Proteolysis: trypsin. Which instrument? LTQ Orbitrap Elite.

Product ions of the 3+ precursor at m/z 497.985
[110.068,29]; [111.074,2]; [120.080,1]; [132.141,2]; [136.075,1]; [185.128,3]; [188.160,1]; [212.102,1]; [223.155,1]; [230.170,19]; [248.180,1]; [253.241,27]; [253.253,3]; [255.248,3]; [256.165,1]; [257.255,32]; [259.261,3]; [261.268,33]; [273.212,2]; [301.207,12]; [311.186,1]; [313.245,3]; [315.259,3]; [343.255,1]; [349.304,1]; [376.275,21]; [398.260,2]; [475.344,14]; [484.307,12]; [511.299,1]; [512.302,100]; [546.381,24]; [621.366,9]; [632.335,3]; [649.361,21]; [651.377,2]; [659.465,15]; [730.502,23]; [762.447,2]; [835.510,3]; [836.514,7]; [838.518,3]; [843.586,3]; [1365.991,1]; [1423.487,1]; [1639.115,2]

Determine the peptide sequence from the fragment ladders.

From precursor m/z 497.985 and charge 3+, the neutral mass comes to 1490.933 Da.

Reading from the C-terminal end, the y series starts at water plus a proton (19.018):
y1 376.275: +357.257 = K(+229.16)
y2 475.344: +99.069 = V
y3 546.381: +71.037 = A
y4 659.465: +113.084 = L/I
y5 730.502: +71.037 = A
y6 843.586: +113.084 = L/I
End of the y ladder to MH+: 648.35 = an unread stretch

b series, read from the N-terminus, starting from a proton (1.007):
b1 301.207: +300.200 = A with the terminal +229.16
b2 398.260: +97.053 = P
b3 512.302: +114.042 = N
b4 649.361: +137.059 = H
b5 762.447: +113.086 = L/I

The matched peptide reads [TMT6plex]-APNHLALAVK[TMT6plex] and has a calculated mass of 1490.934 Da. Caveat: nothing in these steps tells L from I.

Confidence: 99%
Labelled peaks:
mz,ion
185.128,internal LA
212.102,internal PN
230.170,tag ion
256.165,internal ALA
273.212,a1
301.207,b1
376.275,y1
398.260,b2
475.344,y2
484.307,a3
512.302,b3
546.381,y3
621.366,a4
632.335,b4-17
649.361,b4
659.465,y4
730.502,y5
762.447,b5
843.586,y6